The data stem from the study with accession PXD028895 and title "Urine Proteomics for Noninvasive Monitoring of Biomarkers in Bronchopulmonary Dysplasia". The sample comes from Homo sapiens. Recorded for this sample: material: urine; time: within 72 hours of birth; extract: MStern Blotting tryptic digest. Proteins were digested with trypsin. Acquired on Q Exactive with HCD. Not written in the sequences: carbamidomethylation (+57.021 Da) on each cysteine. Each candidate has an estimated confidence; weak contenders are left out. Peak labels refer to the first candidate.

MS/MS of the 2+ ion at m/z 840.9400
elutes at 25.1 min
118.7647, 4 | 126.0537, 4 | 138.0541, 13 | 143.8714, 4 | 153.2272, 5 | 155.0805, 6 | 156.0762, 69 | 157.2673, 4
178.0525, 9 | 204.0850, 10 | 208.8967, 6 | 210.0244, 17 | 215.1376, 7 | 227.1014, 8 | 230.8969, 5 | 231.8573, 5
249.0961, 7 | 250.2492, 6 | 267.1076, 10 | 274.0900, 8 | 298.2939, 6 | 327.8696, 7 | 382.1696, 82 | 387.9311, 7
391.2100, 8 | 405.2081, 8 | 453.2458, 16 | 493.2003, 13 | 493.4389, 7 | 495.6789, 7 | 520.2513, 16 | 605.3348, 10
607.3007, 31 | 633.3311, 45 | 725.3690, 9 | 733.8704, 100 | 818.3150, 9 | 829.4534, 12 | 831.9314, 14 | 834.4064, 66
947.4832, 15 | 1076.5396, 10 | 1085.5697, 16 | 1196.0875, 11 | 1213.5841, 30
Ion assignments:
y1+ +H 156.0762
y3+ +PE 382.1696
y7+ 834.4064
y8+ +L 947.4832
y9+ +E 1076.5396
y10+ +H 1213.5841
y10++ 607.3007
y13++ +PGV 733.8704
b2+ +LT 215.1376
b6+ 605.3348
y2-H2O+ 267.1076
y4-NH3+ 493.2003
y13-NH3++ 725.3690
b8-H2O+ 829.4534
prec-H2O++ 831.9314
int. PG 155.0805
int. PE 227.1014
int. PVQQ 453.2458
int. PGVHE 520.2513
int. PGVHEL 633.3311
Possible sequences:
1) LTPGVHELPVQQPEH	99%
Modifications: none
Chemical formula: C75H117N21O23
Monoisotopic mass: 1679.8631 Da
Backbone bonds with an ion: 7 of 14
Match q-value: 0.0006
Protein match: Protein delta homolog 1 (DLK1, P80370)
Protein positions: 268-282
Taxon: Homo sapiens
Observed mass: 1679.865 Da
Cleavage: one end was not made by the enzyme